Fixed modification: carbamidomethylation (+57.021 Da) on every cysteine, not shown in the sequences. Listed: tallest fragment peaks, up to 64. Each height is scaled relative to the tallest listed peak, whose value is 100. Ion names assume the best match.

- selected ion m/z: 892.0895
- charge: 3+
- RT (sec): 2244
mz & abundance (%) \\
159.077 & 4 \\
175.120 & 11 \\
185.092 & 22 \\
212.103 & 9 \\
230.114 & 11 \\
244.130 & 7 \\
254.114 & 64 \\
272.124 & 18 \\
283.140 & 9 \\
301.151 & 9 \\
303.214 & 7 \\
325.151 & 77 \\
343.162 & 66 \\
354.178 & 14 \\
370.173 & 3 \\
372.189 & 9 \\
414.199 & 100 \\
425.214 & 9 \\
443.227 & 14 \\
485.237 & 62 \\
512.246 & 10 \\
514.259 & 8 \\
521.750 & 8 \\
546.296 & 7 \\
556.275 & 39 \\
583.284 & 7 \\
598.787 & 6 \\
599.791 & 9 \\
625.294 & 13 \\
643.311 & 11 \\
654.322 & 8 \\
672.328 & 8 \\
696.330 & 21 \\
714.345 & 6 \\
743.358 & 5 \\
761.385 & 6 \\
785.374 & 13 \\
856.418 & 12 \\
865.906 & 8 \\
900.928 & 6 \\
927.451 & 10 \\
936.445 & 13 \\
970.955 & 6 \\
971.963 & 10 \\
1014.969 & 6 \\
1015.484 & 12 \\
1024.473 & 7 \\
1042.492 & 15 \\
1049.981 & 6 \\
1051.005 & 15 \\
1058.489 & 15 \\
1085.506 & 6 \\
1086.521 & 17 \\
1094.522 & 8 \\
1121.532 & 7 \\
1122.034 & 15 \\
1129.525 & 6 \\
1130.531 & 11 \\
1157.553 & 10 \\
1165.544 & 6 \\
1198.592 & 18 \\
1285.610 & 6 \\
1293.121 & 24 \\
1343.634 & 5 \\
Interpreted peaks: {"175.120": "y1", "212.103": "internal GPG", "230.114": "internal AAS", "301.151": "internal AASA", "303.214": "y2", "372.189": "y8-H2O^2", "546.296": "y5", "599.791": "y13^2", "643.311": "y14^2", "761.385": "y8", "785.374": "b10-H2O", "856.418": "y20-H2O^2", "900.928": "y21^2", "927.451": "b12-H2O", "936.445": "y22^2", "971.963": "y23^2", "1015.484": "y24^2", "1042.492": "y25-NH3^2", "1051.005": "y25^2", "1085.506": "b14-H2O", "1086.521": "y26^2", "1122.034": "y27^2", "1157.553": "y28^2", "1198.592": "y13", "1285.610": "y14"}
Hits:
1) MAASAAAASAAAASAASGSPGPGEGSAGGEKR | probable, 90%
Mods: none | Calculated monoisotopic mass: 2673.2413 Da | Mass error: +2.0 ppm | Intensity explained: 27% | Bond coverage: 14 of 31 | Protein match: Transcription intermediary factor 1-beta (TRIM28, Q13263) | Location: 1-32 | Protein's organism: Homo sapiens | Neutral mass: 2673.247 Da

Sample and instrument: The material is from Homo sapiens. The protease used was trypsin. Spectra were acquired by HCD fragmentation.